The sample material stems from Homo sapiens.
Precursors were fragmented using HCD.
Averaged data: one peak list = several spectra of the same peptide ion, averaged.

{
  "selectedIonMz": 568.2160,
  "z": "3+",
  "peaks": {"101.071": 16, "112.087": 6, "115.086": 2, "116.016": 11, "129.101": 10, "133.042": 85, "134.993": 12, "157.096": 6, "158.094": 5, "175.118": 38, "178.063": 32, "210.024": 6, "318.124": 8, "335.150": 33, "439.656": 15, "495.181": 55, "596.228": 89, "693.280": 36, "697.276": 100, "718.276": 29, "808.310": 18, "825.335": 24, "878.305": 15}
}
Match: C(+57.02)C(+57.02)RPSC(+57.02)GQTTC(+57.02)C(+57.02)R, probability 98%
Mods: carbamidomethylation on C1, carbamidomethylation on C2, carbamidomethylation on C6, carbamidomethylation on C11 and carbamidomethylation on C12
Chemical formula: C60H103N25O23S5
Theoretical neutral mass: 1701.6262 Da
Matched intensity: 78%
Bonds covered: 6 of 12
Protein: Keratin-associated protein 4-2 (KRTAP4-2, Q9BYR5)
Protein's organism: Homo sapiens
Order not fixed by the main ion series: C1-G7
Labelled peaks:
* 697.28 = y5
* 596.23 = y4
* 133.04 = a1
* 495.18 = y3
* 175.12 = y1
* 335.15 = y2
* 825.34 = y6
* 808.31 = y6-NH3
* 101.07 = Q immonium
* 439.66 = b7²⁺
* 878.31 = b7
* 318.12 = y2-NH3
* 112.09 = R-NH3 immonium
* 158.09 = y1-NH3